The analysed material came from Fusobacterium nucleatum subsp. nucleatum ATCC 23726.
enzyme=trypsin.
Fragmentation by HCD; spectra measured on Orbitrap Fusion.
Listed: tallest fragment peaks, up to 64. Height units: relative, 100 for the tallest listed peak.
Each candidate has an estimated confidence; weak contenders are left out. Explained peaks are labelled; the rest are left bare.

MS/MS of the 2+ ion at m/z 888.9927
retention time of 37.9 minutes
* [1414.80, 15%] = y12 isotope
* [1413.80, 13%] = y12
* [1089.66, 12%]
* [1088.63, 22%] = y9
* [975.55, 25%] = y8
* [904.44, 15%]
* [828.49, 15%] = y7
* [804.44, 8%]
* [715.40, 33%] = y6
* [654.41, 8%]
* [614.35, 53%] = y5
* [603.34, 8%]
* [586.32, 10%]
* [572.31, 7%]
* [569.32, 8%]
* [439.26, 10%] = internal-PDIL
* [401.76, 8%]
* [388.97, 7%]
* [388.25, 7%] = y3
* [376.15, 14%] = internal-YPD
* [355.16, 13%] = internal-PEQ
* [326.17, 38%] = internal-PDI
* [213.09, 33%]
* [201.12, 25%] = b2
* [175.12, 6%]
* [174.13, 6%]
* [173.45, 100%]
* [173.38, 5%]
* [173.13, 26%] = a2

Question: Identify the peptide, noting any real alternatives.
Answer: {"SIYPDILFITPEQLK": "99%"}

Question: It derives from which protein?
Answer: Anaerobic ribonucleoside-triphosphate reductase (nrdD, D5RA83), residues 383 to 397.

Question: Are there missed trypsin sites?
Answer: No site was missed.